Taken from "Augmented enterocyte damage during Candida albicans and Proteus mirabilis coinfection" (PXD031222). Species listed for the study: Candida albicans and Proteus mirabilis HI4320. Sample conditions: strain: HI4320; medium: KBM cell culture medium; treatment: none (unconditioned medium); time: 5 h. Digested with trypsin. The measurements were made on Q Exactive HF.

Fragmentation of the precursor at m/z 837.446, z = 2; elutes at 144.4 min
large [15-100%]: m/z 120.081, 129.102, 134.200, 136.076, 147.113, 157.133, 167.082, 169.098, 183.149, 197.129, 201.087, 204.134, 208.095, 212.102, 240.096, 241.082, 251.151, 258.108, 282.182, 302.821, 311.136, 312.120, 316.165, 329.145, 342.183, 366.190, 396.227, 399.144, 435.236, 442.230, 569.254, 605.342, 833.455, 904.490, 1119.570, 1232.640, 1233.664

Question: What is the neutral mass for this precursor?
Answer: The neutral mass is 1672.877 Da, from (m/z − 1.00728) × 2.

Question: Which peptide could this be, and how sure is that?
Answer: QEALLSQAIDAVRPY, probability 0.99

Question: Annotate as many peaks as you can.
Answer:
605.342	y5
329.145	b3
1119.570	y10
136.076	immonium Y
311.136	b3-H2O
258.108	b2
241.082	b2-NH3
904.490	y8
442.230	b4
312.120	b3-NH3
240.096	b2-H2O
435.236	y3
833.455	y7
201.087	EA internal

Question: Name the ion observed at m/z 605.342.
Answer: m/z: 605.342 | Ion: y5 | Description: the last 5 residues (AVRPY), charge 1+

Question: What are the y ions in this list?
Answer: y3, y5, y7, y8 and y10.

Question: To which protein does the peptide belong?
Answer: Plasmid ATP-dependent helicase (PMI2480, B4EWU7, Proteus mirabilis), residues 879 to 893.